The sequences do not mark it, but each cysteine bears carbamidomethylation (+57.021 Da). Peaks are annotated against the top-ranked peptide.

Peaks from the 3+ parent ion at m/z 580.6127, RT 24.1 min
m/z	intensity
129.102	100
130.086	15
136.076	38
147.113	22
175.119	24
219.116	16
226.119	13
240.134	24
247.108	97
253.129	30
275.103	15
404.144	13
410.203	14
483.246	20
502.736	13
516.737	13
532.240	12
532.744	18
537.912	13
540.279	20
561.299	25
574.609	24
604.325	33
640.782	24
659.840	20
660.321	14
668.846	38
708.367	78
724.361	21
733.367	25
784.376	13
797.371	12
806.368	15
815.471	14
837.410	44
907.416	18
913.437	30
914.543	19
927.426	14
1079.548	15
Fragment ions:
y1: 147.11
y4: 561.30
y5: 708.37
y6: 837.41
y8: 1079.55
y8²⁺: 540.28
y9²⁺: 604.33
y10²⁺: 668.85
y11²⁺: 733.37
b2: 275.10
b3: 404.14
b8²⁺: 516.74
y1-H2O: 129.10
y1-NH3: 130.09
y6-H2O²⁺: 410.20
y10-H2O²⁺: 659.84
y11-H2O²⁺: 724.36
a2: 247.11
p-H2O³⁺: 574.61
imm Y: 136.08
What it could be: {"(-17.03)-QYEEKNKEFEREK": 0.99}
Mods: cyclisation to pyroglutamate on the N-terminus; Molecular formula: C76H114N20O27; Protein match: Leucine-rich repeat flightless-interacting protein 1 (LRRFIP1, Q32MZ4); Measured neutral mass: 1738.816 Da

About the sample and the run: The biological source of the sample is Homo sapiens. Sample details: clinical group: histologically normal; time: fetal; material: gut; extract: basic reversed-phase peptide fractionation; method: basic reversed-phase fractionation, LTQ Orbitrap Elite; fraction: 04. The digestion used trypsin. Fragmented by HCD.